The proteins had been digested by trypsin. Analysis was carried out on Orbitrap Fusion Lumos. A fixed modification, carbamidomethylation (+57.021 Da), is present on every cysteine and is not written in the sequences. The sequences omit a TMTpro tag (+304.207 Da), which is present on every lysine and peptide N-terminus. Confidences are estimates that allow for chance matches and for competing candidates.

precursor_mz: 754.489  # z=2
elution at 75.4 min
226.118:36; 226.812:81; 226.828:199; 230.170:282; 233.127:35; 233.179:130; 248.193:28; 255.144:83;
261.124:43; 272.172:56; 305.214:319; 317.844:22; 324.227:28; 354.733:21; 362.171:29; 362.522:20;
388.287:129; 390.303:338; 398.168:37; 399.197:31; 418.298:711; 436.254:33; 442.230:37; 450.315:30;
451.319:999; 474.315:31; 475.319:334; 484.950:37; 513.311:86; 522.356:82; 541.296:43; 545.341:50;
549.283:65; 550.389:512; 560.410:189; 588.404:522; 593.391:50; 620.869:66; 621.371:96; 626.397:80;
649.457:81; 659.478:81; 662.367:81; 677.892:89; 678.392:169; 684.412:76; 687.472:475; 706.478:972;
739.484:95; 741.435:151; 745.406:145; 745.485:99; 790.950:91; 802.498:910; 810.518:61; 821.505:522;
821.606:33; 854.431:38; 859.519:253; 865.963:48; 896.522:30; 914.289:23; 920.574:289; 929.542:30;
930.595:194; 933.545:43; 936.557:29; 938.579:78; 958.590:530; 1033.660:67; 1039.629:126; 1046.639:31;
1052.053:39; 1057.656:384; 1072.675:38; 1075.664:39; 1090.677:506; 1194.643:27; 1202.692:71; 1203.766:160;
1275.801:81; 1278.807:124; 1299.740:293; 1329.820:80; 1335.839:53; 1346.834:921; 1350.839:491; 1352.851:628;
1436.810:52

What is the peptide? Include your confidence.
IGLVDGVVK - 99%

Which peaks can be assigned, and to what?
451.319 = y1, 706.478 = y4, 802.498 = b5, 418.298 = b1, 958.590 = b7, 588.404 = b3, 821.505 = y5, 550.389 = y2, 1090.677 = y8, 687.472 = b4, 1057.656 = b8, 390.303 = a1, 475.319 = b2, 305.214 = cleaved tag, 920.574 = y6, 859.519 = b6, 930.595 = a7, 560.410 = a3, 745.485 = precursor-H2O 2+, 659.478 = a4, 649.457 = y3, 1033.660 = y7, 1072.675 = y8-H2O

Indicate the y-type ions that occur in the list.
y1, y2, y3, y4, y5, y6, y7 and y8.

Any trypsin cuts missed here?
No site was missed.

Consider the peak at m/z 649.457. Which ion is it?
m/z 649.457 is y3: the last 3 residues (VVK), charge 1+.

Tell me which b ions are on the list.
b1, b2, b3, b4, b5, b6, b7 and b8.